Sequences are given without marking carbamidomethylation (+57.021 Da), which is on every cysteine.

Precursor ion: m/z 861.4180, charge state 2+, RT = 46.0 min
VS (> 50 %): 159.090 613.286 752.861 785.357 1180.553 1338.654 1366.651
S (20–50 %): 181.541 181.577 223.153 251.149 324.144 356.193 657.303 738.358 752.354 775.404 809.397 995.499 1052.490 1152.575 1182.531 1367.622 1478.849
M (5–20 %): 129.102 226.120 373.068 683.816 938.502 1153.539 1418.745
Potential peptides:
* RNEQEQPLGQWHLS [90%]
Formula: C74H112N24O24; Calculated mass: 1720.8281 Da; Matched intensity: 62%; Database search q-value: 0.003; Source protein: Sulfhydryl oxidase 1 (QSOX1, O00391); Location: 630-643; Protein's organism: Homo sapiens; Neutral mass: 1720.821 Da; Order not shown by the fragments: R1-E5, P7-L8, G9-Q10, L13-S14
Assigned peaks: y3 +HLS 356.193 | b5 657.303 | b6 +Q 785.357 | b8 +PL 995.499 | b10 +GQ 1180.553 | b11 +W 1366.651 | b11^2 683.816 | b12^2 +H 752.354 | a10 1152.575 | a11 1338.654 | internal-QP 226.120 | internal-HL 251.149 | internal-WH 324.144 | imm. W 159.090 | b12^2 isotope 752.861

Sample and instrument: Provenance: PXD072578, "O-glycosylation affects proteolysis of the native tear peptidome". Taxon: Homo sapiens. Endogenous (native) tear fluid peptides were profiled to characterise circulating O-glycopeptides and how O-glycan proximity affects proteolytic cleavage. Tear fluid from two individual donors and one pooled sample was analysed label-free without enzymatic digestion. Recorded for this sample: material: tear fluid; extract: endogenous peptides (10 kDa filtrate). Prep note: protease digestion skipped. The instrument in this experiment was Orbitrap Eclipse; ions were fragmented by HCD.